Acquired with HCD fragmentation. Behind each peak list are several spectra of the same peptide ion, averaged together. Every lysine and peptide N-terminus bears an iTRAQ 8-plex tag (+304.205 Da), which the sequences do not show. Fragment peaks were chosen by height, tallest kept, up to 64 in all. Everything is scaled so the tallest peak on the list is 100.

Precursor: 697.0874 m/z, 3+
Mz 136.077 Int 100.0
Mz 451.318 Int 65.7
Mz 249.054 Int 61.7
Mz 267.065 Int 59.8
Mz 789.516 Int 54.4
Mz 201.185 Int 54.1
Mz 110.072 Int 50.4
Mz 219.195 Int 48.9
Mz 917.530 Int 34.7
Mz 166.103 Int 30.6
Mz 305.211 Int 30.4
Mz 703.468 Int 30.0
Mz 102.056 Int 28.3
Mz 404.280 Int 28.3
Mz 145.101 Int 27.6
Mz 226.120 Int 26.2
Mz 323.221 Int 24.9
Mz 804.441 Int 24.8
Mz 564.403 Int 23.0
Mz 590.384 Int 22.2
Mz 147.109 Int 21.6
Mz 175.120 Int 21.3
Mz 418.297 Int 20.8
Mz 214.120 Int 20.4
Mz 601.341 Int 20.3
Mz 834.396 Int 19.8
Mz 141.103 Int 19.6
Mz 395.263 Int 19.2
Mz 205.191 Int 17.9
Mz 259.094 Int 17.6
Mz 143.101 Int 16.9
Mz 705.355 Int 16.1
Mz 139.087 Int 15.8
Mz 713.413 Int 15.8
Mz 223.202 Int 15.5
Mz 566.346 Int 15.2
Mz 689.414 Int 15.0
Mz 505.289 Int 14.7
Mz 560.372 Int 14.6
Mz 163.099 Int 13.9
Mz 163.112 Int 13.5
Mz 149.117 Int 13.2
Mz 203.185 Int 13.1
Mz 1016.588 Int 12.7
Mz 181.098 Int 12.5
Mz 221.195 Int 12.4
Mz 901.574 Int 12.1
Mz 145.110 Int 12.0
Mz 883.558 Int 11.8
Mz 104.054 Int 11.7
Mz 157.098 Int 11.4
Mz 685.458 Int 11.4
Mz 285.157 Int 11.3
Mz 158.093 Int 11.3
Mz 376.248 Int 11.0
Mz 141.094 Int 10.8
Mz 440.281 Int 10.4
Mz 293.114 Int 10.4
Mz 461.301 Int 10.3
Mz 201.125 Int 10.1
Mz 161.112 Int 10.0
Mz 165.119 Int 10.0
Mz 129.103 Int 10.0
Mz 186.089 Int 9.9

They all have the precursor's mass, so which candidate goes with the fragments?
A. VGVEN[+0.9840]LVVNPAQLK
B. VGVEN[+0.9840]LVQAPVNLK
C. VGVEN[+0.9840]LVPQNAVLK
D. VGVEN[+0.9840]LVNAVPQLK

Option D: VGVEN[+0.9840]LVNAVPQLK.

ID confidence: confident
Assigned peaks: y1 = 451.318, y2 = 564.403, y4 = 789.516, y4++ = 395.263, b1 = 404.280, b2 = 461.301, b3 = 560.372, b4 = 689.414, b5 = 804.441, b6 = 917.530, b7 = 1016.588, VNA internal = 285.157, imm(E) = 102.056, cleaved tag = 305.211